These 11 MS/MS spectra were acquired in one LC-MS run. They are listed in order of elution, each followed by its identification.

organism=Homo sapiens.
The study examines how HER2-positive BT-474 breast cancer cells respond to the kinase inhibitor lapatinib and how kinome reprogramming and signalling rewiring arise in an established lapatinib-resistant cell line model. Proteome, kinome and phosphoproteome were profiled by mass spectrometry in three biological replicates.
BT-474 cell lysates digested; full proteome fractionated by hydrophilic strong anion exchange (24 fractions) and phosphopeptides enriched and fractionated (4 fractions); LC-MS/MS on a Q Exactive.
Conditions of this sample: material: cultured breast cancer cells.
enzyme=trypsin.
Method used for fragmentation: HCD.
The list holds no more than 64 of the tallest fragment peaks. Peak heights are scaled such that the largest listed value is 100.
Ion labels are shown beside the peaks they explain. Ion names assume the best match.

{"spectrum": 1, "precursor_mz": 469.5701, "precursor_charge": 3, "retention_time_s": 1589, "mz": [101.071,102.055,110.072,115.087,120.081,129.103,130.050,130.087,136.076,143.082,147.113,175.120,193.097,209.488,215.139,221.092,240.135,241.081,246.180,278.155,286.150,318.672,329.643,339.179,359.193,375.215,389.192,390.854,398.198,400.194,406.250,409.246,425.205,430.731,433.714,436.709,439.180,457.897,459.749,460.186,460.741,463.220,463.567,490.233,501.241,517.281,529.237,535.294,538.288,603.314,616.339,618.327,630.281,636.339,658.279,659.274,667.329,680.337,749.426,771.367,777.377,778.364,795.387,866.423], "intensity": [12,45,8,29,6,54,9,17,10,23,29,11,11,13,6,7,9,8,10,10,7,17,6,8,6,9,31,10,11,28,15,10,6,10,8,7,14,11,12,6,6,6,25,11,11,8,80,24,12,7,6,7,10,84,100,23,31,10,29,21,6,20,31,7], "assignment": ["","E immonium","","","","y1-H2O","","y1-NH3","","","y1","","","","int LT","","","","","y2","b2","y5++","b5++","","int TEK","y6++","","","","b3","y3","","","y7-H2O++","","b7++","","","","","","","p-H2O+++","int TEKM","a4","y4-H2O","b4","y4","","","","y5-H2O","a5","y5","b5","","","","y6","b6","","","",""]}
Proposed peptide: RENEELTEKMK (confident, 99%)

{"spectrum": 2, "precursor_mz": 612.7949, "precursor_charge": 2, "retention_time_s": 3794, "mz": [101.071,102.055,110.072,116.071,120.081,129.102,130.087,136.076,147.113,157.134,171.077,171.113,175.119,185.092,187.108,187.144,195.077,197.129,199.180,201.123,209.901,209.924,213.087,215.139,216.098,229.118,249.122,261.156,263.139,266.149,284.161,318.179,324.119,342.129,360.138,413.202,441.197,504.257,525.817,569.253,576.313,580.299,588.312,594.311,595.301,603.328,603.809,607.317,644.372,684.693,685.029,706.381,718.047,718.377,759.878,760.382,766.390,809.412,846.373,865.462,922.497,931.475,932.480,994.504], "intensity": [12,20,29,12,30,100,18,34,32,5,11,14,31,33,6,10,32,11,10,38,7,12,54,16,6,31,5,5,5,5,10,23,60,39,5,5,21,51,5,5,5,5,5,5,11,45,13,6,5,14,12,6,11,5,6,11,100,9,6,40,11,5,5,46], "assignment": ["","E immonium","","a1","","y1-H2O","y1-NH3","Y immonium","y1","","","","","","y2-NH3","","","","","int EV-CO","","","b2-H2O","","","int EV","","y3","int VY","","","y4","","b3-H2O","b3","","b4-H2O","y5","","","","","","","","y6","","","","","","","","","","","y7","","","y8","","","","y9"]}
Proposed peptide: [Acetyl]-TSEVYVWGGGK (fairly confident, 90%)

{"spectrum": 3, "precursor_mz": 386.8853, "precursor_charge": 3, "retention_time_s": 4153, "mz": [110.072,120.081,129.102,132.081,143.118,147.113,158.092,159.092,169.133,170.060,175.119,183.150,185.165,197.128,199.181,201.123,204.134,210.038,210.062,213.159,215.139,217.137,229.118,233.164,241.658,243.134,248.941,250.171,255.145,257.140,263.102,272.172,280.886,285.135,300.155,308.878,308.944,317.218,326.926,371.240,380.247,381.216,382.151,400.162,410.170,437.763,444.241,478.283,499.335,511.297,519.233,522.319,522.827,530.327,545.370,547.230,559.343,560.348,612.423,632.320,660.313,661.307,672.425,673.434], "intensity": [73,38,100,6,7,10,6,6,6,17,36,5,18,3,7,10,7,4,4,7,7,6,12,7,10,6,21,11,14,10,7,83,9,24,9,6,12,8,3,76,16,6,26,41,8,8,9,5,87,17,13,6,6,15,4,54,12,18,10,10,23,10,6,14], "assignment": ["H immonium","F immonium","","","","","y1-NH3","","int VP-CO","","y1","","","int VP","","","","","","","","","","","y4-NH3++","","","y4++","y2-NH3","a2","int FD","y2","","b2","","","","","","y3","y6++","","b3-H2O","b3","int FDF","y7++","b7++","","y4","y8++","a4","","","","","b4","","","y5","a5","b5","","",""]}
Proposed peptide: HFDFLKVPR (confident, 99%)

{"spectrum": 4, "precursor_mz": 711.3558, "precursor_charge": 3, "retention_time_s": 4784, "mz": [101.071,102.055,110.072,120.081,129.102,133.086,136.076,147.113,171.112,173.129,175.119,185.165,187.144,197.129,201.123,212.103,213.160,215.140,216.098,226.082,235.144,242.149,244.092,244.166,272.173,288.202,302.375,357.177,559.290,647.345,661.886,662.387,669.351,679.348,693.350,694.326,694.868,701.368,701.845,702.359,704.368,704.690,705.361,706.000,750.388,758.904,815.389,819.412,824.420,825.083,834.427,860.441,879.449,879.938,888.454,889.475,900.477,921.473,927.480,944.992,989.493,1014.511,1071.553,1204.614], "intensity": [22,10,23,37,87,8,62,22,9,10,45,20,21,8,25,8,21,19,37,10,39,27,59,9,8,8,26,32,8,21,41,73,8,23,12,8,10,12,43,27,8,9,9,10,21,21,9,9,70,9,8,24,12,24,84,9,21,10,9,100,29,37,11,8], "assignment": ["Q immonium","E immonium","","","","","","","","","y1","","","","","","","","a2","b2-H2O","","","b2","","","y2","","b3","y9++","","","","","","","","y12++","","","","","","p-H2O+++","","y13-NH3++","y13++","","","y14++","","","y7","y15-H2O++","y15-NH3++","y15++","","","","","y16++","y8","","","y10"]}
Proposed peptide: NELQMQLASKESDIEQLR (fairly confident, 90%)

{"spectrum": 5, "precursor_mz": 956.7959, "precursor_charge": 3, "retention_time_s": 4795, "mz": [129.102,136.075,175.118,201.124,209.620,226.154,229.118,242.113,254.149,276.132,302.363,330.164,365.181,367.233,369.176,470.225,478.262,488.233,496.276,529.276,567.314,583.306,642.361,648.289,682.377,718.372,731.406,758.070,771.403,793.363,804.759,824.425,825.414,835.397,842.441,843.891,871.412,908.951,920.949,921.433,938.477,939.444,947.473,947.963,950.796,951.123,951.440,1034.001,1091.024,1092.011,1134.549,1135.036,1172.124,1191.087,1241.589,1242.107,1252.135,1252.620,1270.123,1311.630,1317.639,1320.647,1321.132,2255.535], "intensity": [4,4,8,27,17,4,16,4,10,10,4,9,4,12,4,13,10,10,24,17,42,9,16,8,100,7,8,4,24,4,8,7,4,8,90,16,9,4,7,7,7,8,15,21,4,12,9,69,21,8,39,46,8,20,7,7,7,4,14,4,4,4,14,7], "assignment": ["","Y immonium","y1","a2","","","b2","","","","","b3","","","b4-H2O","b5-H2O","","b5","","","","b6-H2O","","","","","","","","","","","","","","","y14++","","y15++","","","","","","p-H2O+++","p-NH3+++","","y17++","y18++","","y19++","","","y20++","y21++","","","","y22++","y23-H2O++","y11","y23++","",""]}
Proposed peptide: DITGTLSNPEVFNYGVETHEAYKQR (fairly confident, 90%)

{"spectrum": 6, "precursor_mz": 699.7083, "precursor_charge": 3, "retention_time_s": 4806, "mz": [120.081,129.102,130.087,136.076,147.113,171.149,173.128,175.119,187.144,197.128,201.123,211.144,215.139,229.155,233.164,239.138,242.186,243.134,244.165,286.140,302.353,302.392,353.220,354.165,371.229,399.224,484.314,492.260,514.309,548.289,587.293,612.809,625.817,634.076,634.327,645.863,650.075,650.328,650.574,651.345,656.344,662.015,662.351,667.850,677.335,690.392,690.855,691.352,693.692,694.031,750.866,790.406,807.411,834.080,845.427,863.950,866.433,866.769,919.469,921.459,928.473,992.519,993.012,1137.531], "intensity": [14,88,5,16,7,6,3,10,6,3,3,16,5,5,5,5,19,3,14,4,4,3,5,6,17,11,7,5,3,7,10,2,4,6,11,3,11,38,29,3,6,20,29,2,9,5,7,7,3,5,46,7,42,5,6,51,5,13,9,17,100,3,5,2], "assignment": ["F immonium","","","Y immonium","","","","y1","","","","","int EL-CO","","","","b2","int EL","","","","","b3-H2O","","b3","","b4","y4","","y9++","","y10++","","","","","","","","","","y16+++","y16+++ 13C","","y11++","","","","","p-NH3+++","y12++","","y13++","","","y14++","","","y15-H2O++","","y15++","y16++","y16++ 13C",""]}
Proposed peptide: LKELIFEETARFQPGYR (confident, 99%)

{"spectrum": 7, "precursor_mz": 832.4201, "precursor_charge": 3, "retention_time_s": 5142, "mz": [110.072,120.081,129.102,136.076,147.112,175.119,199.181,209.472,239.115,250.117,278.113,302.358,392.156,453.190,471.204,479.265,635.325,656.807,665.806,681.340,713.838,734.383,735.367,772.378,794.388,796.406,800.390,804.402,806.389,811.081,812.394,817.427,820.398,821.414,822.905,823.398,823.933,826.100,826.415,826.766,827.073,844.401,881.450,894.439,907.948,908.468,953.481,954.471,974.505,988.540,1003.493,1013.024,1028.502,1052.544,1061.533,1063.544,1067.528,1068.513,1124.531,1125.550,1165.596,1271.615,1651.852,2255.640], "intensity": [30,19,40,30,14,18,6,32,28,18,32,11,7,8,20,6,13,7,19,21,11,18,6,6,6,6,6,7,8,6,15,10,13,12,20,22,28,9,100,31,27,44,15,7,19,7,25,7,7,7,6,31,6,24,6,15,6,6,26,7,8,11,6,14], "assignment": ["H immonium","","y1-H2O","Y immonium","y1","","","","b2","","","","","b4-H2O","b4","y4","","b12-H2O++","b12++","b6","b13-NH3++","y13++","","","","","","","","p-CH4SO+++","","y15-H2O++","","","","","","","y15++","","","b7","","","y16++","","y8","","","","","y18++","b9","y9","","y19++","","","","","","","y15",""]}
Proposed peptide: HTMTPIYPSSNTLVEMTLGM[Oxidation]KK (fairly confident, 95%)

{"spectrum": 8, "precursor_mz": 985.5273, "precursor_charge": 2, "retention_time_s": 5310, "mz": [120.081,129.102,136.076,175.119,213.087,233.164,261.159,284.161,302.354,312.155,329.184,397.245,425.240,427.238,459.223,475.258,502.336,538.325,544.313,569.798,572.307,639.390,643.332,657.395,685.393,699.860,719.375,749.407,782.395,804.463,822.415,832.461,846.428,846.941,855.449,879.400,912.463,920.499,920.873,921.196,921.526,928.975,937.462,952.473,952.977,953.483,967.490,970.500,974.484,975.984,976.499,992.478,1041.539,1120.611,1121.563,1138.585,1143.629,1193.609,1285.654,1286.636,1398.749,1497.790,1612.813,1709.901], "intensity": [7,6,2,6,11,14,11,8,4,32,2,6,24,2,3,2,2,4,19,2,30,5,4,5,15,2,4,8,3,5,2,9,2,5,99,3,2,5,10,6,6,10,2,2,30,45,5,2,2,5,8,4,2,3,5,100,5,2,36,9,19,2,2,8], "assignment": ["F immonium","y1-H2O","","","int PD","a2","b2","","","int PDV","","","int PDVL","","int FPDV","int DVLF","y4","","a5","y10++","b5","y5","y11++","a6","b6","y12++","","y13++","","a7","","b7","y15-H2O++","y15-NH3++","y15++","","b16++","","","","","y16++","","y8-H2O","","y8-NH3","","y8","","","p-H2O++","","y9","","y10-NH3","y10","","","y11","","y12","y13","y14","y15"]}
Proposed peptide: LFPDVLFPADSEHNKLK (confident, 99%)

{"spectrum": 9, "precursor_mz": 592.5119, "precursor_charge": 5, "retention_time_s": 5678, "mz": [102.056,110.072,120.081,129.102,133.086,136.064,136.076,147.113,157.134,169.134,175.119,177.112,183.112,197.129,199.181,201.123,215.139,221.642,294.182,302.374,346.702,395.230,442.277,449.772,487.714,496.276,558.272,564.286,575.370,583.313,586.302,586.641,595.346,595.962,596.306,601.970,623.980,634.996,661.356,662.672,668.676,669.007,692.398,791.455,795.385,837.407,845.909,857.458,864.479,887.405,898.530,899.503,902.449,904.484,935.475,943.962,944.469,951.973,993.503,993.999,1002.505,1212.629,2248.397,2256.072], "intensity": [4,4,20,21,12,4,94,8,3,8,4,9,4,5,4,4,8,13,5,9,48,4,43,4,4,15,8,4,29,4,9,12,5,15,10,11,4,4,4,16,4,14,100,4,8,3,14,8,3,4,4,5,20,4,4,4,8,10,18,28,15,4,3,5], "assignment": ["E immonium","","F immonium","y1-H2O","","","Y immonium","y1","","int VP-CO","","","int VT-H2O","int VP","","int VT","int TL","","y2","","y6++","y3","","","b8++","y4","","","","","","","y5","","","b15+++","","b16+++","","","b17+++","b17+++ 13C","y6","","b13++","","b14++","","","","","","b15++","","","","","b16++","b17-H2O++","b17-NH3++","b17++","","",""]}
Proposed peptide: KRNEDEDSPNKLYTLVTYVPVTTFK picked at isotope +1 (fairly confident, 90%)

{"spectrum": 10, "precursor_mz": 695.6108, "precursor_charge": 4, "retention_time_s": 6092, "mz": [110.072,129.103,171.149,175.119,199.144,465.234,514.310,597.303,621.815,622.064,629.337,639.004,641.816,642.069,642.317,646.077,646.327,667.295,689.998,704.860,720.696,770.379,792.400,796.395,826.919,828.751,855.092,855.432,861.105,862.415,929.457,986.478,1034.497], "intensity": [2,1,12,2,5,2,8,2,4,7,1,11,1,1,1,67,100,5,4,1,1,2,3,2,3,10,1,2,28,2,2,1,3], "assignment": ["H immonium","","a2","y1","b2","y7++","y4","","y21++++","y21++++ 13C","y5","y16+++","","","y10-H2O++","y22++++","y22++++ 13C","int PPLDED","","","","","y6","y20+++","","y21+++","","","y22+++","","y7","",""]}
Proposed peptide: VVPPLDEDGRSLLSQMLHYDPNKR (fairly confident, 90%)

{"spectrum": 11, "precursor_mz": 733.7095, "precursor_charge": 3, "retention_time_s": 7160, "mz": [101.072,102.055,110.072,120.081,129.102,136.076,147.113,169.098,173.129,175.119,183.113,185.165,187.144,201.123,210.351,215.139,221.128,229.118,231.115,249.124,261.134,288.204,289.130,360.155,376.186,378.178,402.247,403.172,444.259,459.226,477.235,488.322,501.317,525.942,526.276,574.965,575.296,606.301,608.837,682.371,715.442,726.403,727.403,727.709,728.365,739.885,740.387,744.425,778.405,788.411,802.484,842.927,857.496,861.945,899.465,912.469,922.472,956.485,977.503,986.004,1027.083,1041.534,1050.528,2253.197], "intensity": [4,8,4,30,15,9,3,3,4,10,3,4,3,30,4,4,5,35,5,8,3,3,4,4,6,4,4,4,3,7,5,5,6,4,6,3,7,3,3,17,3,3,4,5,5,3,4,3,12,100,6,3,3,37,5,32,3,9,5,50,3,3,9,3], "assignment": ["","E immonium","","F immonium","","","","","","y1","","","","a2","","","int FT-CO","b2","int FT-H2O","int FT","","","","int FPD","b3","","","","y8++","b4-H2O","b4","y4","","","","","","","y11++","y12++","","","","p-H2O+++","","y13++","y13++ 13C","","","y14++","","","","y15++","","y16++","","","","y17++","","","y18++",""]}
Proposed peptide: VEFTFPDFVTEGARDLISR (confident, 99%)